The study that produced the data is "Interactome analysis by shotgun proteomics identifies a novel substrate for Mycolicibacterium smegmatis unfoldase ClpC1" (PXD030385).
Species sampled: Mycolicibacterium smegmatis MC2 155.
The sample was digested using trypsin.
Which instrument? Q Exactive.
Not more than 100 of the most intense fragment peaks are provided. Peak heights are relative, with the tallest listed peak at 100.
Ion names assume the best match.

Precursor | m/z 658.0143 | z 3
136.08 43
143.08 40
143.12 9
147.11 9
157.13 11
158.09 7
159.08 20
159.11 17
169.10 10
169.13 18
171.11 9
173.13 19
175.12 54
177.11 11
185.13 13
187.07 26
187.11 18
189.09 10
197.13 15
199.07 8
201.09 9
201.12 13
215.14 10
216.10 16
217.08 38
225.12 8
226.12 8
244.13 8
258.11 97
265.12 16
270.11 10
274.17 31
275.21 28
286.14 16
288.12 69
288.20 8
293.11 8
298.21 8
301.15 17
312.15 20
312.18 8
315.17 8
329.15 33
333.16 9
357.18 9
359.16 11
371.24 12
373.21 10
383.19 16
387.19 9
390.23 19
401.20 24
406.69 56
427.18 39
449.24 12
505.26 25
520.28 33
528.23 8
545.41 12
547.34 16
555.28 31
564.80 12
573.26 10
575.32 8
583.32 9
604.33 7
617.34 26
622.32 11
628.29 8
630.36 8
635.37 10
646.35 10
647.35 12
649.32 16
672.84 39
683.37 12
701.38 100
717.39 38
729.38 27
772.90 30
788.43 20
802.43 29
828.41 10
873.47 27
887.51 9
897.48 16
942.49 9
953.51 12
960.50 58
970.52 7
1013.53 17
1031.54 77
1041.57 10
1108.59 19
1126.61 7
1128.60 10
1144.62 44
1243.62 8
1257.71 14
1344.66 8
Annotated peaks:
147.11,y1 +K
275.21,y2 +K
390.23,y3 +D
505.26,y4 +D
604.33,y5 +V
701.38,y6 +P
802.43,y7 +T
873.47,y8 +A
960.50,y9 +S
1031.54,y10 +A
1144.62,y11 +L
1257.71,y12 +L
143.08,b2 +AA
258.11,b3 +D
329.15,b4 +A
828.41,b9
373.21,y3-NH3
187.11,y3-NH3++
244.13,y4-H2O++
683.37,y6-H2O
942.49,y9-H2O
1013.53,y10-H2O
1126.61,y11-H2O
301.15,a4
270.11,SEA-H2O internal
286.14,DAV internal
288.12,SEA internal
298.21,ALL internal
357.18,ADAV internal
359.16,DDK internal
387.19,AVSE internal
401.20,SEAL internal
427.18,PVDD internal
555.28,PVDDK internal
Possible identities: {"AADAVSEALLASATPVDDKK": 0.99}
Mods: none
Monoisotopic mass: 1971.0161 Da
Precursor mass error: +2.5 ppm
Intensity explained: 47%
Backbone bonds with an ion: 15 of 19
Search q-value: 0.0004